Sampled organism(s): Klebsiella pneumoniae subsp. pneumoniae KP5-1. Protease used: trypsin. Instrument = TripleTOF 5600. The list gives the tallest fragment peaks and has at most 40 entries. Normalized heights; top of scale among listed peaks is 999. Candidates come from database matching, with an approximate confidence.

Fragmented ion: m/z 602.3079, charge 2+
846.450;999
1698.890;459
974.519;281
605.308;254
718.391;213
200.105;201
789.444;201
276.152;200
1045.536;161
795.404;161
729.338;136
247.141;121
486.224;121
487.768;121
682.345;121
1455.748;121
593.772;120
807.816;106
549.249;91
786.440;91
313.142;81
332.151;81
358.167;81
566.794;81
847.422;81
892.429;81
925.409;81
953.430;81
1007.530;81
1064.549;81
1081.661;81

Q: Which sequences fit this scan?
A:
1) ASAQGAITIDEK (prob. 99%)

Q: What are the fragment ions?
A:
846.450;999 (y8)
1698.890;459 (?)
974.519;281 (y9)
605.308;254 (y5)
718.391;213 (y6)
200.105;201 (internal AQ)
789.444;201 (y7)
276.152;200 (y2)
1045.536;161 (y10)
795.404;161 (b9-H2O)
729.338;136 (?)
247.141;121 (?)
486.224;121 (b6)
487.768;121 (y9++)
682.345;121 (b8-H2O)
1455.748;121 (?)
593.772;120 (?)
807.816;106 (?)
549.249;91 (?)
786.440;91 (?)
313.142;81 (?)
332.151;81 (?)
358.167;81 (b4)
566.794;81 (y11++)
847.422;81 (?)
892.429;81 (?)
925.409;81 (?)
953.430;81 (?)
1007.530;81 (?)
1064.549;81 (?)
1081.661;81 (?)

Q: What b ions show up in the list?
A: b4 and b6.

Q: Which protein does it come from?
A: Molybdenum ABC transporter substrate-binding protein (modA_1, A0ABD7NH58), residues 116 to 127; it is shared, with other genes numbering 3.

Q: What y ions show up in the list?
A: y2, y5, y6, y7, y8, y9, y10 and y11.

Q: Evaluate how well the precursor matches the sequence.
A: Using the theoretical m/z of 602.3144, one obtains an error of -10.8 ppm.